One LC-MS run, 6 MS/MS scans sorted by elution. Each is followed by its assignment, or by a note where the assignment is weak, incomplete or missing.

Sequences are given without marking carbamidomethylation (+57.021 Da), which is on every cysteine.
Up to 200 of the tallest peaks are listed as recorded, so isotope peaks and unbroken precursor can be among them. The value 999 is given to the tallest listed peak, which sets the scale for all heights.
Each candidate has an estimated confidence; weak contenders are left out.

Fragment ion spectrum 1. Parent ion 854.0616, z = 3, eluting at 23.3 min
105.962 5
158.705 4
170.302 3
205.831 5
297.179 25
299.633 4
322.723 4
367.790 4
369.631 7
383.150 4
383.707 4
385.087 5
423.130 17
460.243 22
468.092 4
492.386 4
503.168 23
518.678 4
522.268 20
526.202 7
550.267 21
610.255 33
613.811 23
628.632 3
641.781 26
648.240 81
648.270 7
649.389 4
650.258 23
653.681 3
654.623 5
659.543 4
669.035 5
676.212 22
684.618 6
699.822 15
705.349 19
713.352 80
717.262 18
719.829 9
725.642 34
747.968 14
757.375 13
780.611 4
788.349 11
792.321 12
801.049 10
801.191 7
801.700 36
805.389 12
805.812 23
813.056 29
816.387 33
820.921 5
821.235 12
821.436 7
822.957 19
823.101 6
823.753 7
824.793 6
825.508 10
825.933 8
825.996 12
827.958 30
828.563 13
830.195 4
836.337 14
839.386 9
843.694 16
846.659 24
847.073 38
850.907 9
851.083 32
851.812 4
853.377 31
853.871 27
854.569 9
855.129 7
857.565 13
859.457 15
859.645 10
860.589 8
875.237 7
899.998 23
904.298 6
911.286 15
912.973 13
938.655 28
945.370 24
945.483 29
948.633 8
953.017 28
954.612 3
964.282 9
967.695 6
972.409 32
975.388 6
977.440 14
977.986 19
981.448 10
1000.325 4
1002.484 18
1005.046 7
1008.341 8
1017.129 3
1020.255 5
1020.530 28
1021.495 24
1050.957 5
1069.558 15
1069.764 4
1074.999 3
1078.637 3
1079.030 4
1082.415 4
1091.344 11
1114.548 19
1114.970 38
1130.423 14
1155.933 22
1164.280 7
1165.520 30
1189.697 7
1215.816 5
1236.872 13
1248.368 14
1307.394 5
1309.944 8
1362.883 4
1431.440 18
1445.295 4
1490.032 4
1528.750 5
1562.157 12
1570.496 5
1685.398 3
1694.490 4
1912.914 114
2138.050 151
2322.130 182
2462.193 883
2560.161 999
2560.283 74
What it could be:
* AS(ph)PSPQPSSQPLQIHRQT(ph)PESK, 0.60
* ASPS(ph)PQPSSQPLQIHRQT(ph)PESK, 0.20
Fragment ions (top candidate):
423.130  b4
460.243  y4
550.267  b6-H3PO4
648.240  b6
757.375  y12(2+)
859.457  y15-H3PO4(2+)
1020.530  y18-H3PO4(2+)
1050.957  b18(2+)
1912.914  y16
2138.050  y18
2322.130  y20
2560.161  precursor

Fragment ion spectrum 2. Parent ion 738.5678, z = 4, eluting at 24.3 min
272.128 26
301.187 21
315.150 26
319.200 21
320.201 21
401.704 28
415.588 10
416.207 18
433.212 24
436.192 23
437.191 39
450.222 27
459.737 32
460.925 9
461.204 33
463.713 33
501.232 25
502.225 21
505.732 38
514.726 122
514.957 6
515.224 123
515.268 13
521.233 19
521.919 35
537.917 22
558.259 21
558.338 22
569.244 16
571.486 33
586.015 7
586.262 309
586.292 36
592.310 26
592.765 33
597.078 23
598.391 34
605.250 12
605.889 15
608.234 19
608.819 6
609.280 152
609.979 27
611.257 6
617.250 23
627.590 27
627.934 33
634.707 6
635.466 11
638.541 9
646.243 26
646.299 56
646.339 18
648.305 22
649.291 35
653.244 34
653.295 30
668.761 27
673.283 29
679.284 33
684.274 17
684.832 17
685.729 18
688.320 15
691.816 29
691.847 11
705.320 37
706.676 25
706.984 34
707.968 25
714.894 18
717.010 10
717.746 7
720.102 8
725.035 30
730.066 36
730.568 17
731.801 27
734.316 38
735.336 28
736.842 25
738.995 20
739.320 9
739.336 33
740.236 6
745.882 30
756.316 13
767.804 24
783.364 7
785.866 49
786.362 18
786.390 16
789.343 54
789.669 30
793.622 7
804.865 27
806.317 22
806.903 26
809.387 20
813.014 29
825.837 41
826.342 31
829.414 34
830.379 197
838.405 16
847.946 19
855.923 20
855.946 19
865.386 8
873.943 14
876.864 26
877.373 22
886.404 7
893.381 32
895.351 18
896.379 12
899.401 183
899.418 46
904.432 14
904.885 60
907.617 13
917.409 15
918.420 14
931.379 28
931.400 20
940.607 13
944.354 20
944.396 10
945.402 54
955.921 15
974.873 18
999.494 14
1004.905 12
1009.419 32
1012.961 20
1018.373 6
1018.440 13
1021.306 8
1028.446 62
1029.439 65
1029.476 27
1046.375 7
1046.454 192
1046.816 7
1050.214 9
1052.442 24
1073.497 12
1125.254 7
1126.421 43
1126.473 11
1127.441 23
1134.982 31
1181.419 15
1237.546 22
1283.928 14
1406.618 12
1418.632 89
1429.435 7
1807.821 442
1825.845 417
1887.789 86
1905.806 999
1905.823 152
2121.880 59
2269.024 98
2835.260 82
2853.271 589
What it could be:
* RGEGDAPFSEPGT(ph)TSTQRPSS(ph)PETATK, 0.40
* RGEGDAPFSEPGTT(ph)STQRPSS(ph)PETATK, 0.15
* RGEGDAPFSEPGT(ph)TSTQRPS(ph)SPETATK, 0.10
* RGEGDAPFSEPGT(ph)TSTQRPSSPET(ph)ATK, 0.05
Fragment ions (top candidate):
301.187  y3-H2O
319.200  y3
401.704  y8-H3PO4(2+)
450.222  y9-H3PO4(2+)
461.204  internal PFSE
514.726  b10-H2O(2+)
515.224  b5
558.259  internal PFSEP
569.244  b6-NH3
586.262  b6
592.310  y11-H3PO4(2+)
646.339  y6
691.816  y12(2+)
707.968  y19(3+)
734.316  precursor-NH3(4+)
735.336  y13(2+)
785.866  y14(2+)
786.362  y14(2+) iso1
789.343  y21(3+)
813.014  y22(3+)
830.379  b8
896.379  y16-NH3(2+)
899.401  b9-H2O
904.432  y17-H3PO4(2+)
904.885  y16(2+)
917.409  b9
918.420  b9 iso1
944.396  y17-H2O(2+)
1009.419  y18-NH3(2+)
1028.446  b10-H2O
1029.439  b10-NH3
1046.454  b10
1052.442  y19-H2O(2+)
1126.473  b11-NH3
1134.982  y20(2+)
1807.821  y17-H3PO4
1887.789  y17-H2O
1905.806  y17
2121.880  y19

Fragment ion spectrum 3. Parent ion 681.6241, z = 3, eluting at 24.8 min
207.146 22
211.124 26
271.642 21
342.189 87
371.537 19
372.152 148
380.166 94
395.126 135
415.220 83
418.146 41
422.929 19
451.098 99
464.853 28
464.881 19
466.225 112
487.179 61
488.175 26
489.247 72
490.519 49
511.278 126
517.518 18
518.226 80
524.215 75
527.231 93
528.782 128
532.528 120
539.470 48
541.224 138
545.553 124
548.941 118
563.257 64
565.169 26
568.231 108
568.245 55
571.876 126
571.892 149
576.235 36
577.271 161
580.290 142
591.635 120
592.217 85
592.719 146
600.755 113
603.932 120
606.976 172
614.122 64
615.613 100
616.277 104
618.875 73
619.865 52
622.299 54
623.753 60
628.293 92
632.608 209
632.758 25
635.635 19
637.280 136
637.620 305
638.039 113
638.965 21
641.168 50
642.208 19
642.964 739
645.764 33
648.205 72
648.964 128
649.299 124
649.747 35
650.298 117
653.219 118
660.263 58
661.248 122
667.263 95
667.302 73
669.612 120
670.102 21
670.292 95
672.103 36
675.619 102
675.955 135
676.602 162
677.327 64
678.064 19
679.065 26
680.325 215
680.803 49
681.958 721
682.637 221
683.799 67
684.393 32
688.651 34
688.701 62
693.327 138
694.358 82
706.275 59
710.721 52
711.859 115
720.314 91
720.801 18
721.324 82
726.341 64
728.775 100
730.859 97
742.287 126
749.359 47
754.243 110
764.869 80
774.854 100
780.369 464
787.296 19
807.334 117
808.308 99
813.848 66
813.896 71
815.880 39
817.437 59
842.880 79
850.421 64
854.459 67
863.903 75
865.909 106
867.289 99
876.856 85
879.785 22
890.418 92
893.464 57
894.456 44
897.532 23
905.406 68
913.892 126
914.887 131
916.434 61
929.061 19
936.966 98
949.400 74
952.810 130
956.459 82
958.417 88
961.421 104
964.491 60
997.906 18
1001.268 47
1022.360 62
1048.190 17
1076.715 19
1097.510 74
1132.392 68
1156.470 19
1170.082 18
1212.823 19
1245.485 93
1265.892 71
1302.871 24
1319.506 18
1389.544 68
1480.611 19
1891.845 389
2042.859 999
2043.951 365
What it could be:
* ESSNSVS(ph)NHQLSGFDQAR, 0.60
* ESSNS(ph)VSNHQLSGFDQAR, 0.20
* ESS(ph)NSVSNHQLSGFDQAR, 0.05
From protein: HBS1-like protein (HBS1L, Q9Y450)
Fragment ions (top candidate):
487.179  b5-H2O
489.247  y4
623.753  b11-NH3(2+)
628.293  y11-NH3(2+)
648.964  precursor-H3PO4(3+)
649.299  precursor-H3PO4(3+) iso1
667.263  b12-NH3(2+)
675.619  precursor-H2O(3+)
675.955  precursor-H2O(3+) iso1
693.327  y6
720.314  y12(2+)
754.243  b7-NH3
780.369  y7
867.289  b8-H2O
893.464  y8
913.892  y16(2+)
1022.360  b9
1132.392  b10-H2O
1245.485  b11-H2O
1389.544  b13-H2O
2042.859  precursor

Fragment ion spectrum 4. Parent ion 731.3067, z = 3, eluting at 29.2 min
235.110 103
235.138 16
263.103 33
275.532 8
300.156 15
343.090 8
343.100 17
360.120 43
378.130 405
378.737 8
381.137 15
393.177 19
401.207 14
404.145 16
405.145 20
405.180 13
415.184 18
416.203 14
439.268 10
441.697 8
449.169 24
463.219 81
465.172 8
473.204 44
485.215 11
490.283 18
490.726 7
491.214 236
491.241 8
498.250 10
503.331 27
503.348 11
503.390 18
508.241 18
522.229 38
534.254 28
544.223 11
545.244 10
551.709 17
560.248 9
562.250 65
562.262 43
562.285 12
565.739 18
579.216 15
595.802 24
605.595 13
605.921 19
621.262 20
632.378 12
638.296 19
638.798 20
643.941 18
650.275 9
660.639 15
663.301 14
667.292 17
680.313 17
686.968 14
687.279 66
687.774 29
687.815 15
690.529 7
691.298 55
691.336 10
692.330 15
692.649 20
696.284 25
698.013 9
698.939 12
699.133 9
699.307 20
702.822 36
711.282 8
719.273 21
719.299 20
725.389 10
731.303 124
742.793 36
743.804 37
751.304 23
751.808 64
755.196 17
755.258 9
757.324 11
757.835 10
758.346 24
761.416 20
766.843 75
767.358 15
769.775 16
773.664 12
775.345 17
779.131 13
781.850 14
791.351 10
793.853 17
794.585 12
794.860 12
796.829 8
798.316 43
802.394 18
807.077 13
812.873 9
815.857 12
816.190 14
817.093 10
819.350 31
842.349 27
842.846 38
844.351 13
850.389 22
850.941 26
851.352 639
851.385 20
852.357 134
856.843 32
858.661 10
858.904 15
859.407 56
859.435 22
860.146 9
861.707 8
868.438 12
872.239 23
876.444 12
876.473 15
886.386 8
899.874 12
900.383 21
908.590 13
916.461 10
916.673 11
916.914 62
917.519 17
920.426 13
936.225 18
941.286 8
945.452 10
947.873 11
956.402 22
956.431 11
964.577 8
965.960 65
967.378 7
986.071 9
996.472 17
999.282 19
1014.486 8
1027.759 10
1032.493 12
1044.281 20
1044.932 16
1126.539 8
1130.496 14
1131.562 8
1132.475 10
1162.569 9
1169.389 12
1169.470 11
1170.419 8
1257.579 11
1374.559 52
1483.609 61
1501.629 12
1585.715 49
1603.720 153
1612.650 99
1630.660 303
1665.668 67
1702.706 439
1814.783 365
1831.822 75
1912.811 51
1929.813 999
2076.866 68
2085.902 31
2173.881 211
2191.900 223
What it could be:
* DFDIAEQNESS(ph)DEESLRK, 0.70
* DFDIAEQNES(ph)SDEESLRK, 0.25
From protein: DnaJ homolog subfamily C member 1 (DNAJC1, Q96KC8)
Fragment ions (top candidate):
235.110  a2
263.103  b2
300.156  internal DIA
360.120  b3-H2O
378.130  b3
463.219  a4
473.204  b4-H2O
491.214  b4
503.331  y4
522.229  y8(2+)
534.254  a5
562.250  b5
565.739  y9(2+)
605.595  y15(3+)
621.262  y10-H2O(2+)
632.378  y5
638.296  y11-H3PO4(2+)
638.798  y11-H3PO4(2+) iso1
643.941  y16(3+)
663.301  a6
687.279  y11(2+)
691.298  b6
731.303  precursor(3+)
742.793  y12-NH3(2+)
751.304  y12(2+)
761.416  y6
766.843  y13-H3PO4(2+)
819.350  b7
842.349  y14-H2O(2+)
842.846  y14-NH3(2+)
851.352  y14(2+)
858.904  y15-H3PO4(2+)
876.444  y7
956.402  y16-H2O(2+)
1032.493  y9-H3PO4
1483.609  y12-H2O
1501.629  y12
1603.720  y14-H3PO4
1612.650  y13-H2O
1630.660  y13
1814.783  y15
1831.822  y16-H3PO4
1929.813  y16
2076.866  y17
2191.900  precursor

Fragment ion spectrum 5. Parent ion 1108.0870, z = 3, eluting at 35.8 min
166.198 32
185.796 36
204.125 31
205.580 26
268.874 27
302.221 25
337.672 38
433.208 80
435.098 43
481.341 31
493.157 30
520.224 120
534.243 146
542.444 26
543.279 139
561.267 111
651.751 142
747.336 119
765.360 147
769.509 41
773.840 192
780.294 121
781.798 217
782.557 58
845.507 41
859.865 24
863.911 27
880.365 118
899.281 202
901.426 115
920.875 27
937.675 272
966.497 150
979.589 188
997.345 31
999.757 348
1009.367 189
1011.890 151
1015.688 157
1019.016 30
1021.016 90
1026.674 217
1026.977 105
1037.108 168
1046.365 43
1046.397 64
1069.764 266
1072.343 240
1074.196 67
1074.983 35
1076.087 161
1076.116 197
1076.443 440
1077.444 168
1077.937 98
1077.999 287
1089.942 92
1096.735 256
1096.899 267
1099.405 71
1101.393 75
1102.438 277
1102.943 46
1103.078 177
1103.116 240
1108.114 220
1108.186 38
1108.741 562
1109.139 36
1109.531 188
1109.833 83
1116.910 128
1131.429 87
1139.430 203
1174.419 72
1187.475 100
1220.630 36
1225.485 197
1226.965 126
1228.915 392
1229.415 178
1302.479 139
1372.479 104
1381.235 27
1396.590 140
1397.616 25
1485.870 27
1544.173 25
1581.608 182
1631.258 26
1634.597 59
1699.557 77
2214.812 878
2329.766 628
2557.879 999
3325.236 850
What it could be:
* STGVSFWTQDS(ph)DENEQEQQS(ph)DTEEGSNK, 0.35
* STGVSFWTQDS(ph)DENEQEQQSDT(ph)EEGSNK, 0.20
* STGVSFWTQDS(ph)DENEQEQQSDTEEGS(ph)NK, 0.10
* STGVSFWT(ph)QDSDENEQEQQS(ph)DTEEGSNK, 0.05
Fragment ions (top candidate):
534.243  y5
561.267  b6-H2O
651.751  y11(2+)
747.336  b7-H2O
765.360  b7
780.294  y13(2+)
1046.365  y9
1076.443  y10-H3PO4
1077.444  y10-H3PO4 iso1
1174.419  y10
1228.915  y20(2+)
1229.415  y20(2+) iso1
1302.479  y11
1372.479  y22(2+)
1634.597  b14
2557.879  y21

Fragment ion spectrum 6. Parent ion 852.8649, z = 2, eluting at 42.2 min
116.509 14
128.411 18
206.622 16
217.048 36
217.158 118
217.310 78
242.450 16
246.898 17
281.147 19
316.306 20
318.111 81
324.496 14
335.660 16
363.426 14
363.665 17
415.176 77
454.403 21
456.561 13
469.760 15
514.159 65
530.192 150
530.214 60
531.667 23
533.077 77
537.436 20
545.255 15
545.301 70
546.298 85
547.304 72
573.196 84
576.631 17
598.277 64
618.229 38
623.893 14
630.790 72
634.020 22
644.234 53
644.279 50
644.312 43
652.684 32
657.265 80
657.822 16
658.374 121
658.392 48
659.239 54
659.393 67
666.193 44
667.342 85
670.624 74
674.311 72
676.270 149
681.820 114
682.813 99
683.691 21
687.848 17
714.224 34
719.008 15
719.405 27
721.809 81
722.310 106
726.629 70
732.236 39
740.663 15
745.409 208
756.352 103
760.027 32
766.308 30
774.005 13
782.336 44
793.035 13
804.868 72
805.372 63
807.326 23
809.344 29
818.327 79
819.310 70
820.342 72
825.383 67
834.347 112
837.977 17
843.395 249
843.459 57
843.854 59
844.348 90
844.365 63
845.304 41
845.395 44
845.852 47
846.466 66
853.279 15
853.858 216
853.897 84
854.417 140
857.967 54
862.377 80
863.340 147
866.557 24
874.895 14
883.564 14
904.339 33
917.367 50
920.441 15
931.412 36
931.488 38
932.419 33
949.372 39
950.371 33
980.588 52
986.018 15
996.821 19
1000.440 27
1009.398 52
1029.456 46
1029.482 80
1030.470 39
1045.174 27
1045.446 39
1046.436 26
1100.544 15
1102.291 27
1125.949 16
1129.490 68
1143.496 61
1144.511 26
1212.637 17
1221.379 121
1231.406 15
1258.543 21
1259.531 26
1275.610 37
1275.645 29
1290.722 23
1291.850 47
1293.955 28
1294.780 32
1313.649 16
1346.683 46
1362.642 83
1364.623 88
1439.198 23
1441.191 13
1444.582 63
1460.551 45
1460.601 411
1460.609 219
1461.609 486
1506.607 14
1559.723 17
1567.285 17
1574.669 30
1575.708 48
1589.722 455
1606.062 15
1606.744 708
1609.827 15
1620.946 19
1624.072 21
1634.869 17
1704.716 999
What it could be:
* MISDDNWSLLS(ph)SEK, 0.50
* MISDDNWSLLSS(ph)EK, 0.45
From protein: CASP8-associated protein 2 (CASP8AP2, Q9UKL3)
Fragment ions (top candidate):
530.192  y4
545.301  y5-H3PO4
658.374  y6-H3PO4
659.239  b6-NH3
676.270  b6
681.820  y12-H3PO4(2+)
721.809  y12-H2O(2+)
722.310  y12-H2O(2+) iso1
745.409  y7-H3PO4
756.352  y6
825.383  y7-H2O
843.395  y7
843.854  precursor-H2O(2+)
844.348  precursor-NH3(2+)
845.304  b7-NH3
931.488  y8-H3PO4
949.372  b8
950.371  b8 iso1
1029.456  y8
1045.446  b9-NH3
1143.496  y9
1258.543  y10
1275.610  y11-H3PO4
1362.642  y12-H3PO4
1460.601  y12
1460.609  b13-H3PO4
1461.609  y12 iso1
1704.716  precursor

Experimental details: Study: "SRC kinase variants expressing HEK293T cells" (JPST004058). The sample derives from Homo sapiens. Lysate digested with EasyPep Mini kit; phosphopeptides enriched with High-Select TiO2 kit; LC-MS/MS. Sample conditions: strain: HEK293T; material: cell lysate; extract: TiO2 phosphopeptide enrichment; genotype: GFP only (control). The proteins underwent trypsin digestion.